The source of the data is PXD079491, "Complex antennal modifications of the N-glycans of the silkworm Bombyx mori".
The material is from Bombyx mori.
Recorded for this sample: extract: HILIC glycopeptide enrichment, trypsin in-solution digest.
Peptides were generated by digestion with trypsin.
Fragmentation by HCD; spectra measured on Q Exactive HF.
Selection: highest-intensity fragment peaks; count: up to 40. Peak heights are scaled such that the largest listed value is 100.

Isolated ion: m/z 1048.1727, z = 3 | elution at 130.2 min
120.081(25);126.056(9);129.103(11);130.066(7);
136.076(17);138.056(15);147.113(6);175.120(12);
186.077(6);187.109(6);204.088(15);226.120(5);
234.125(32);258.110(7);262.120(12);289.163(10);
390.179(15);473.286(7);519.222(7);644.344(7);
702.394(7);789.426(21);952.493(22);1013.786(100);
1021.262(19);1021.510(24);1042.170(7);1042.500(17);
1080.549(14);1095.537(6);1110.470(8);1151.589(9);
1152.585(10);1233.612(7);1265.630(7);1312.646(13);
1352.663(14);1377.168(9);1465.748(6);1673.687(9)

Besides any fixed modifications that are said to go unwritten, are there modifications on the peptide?
No.

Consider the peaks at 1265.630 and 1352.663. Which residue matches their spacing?
The difference is 87.033, which corresponds to serine (S), residue mass 87.032.

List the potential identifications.
NFQEGTYLDNAHSSLLSNAQYSTQAINR
Match confidence: 99%
Not ruled out: nothing close

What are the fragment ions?
120.081 (imm F); 136.076 (imm Y); 175.120 (y1); 234.125 (a2); 258.110 (int. QE); 262.120 (b2); 289.163 (y2); 390.179 (b3); 473.286 (y4); 519.222 (b4); 702.394 (y6); 789.426 (y7); 952.493 (y8); 1042.170 (parent-H2O+++); 1042.500 (parent-NH3+++); 1080.549 (y9); 1095.537 (y20++); 1151.589 (y10); 1152.585 (y10 isotope); 1233.612 (y22++); 1265.630 (y11); 1312.646 (y24++); 1352.663 (y12); 1377.168 (y25++); 1465.748 (y13)

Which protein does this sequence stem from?
Uncharacterized protein (A0A8R2M5H8), residues 115 to 142.